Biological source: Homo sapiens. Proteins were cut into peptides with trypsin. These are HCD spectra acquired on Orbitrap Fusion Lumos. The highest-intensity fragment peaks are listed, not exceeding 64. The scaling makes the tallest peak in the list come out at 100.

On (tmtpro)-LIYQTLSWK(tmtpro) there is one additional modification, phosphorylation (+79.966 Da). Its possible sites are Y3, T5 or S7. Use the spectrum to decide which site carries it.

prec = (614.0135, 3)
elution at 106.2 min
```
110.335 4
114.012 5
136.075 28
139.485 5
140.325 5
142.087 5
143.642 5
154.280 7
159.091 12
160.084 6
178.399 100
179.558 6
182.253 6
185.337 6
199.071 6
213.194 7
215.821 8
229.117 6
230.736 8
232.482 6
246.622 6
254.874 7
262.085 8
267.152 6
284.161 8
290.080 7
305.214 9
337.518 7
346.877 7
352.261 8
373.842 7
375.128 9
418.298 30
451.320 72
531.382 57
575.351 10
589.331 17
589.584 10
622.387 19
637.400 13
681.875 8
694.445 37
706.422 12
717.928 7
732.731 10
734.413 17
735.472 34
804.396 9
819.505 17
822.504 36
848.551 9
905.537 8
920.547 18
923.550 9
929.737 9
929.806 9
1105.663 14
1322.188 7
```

Placement on S7 fits y3 at 804.396 and b5 at 923.550; placement on T5 does not. Agreement with b3 at 694.445, y3 at 804.396 and b4 at 822.504 is found for S7 but not for Y3. The modified residue is S7: (tmtpro)-LIYQTLS(ph)WK(tmtpro).

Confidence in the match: 0.99
Fragment ions: [(136.075, "imm. Y"), (159.091, "imm. W"), (305.214, "intact tag"), (418.298, "b1"), (451.320, "y1"), (531.382, "b2"), (637.400, "y2"), (694.445, "b3"), (706.422, "y3-H3PO4"), (804.396, "y3"), (819.505, "y4-H3PO4"), (822.504, "b4"), (905.537, "b5-H2O"), (920.547, "y5-H3PO4"), (923.550, "b5"), (1105.663, "b7-H3PO4")]